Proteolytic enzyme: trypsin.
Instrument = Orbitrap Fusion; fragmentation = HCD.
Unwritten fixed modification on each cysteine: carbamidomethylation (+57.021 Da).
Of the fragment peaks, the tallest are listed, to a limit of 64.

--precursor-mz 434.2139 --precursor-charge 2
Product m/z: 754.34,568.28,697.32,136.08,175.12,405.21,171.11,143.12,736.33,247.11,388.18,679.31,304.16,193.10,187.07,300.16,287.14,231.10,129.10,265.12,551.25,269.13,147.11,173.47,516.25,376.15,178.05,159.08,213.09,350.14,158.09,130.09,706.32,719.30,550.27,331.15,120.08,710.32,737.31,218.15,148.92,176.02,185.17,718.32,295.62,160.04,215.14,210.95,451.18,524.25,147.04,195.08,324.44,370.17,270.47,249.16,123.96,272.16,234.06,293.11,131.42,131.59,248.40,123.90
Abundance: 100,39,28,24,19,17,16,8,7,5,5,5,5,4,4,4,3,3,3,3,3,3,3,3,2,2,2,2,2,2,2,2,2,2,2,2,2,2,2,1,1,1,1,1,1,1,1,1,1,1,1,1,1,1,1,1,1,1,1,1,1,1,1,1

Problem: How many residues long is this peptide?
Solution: Its length is 7 residues.

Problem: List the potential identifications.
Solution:
1. LGEYTER | 99%

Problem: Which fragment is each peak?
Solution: 136.08: Y immonium | 143.12: a2 | 158.09: y1-NH3 | 159.08: internal GE-CO | 171.11: b2 | 175.12: y1 | 187.07: internal GE | 213.09: internal TE-H2O | 231.10: internal TE | 247.11: internal YT-H2O | 265.12: internal YT | 272.16: a3 | 287.14: y2-NH3 | 293.11: internal EY | 300.16: b3 | 304.16: y2 | 350.14: internal GEY | 388.18: y3-NH3 | 405.21: y3 | 451.18: internal GEYT | 550.27: y4-H2O | 551.25: y4-NH3 | 568.28: y4 | 679.31: y5-H2O | 697.32: y5 | 736.33: y6-H2O | 737.31: y6-NH3 | 754.34: y6

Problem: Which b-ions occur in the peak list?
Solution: b2 and b3.

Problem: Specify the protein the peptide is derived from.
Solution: Chaperone protein HtpG (HtpG, Q1PZN3, Kuenenia stuttgartiensis), residues 407 to 413.

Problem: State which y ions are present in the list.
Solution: y1, y2, y3, y4, y5 and y6.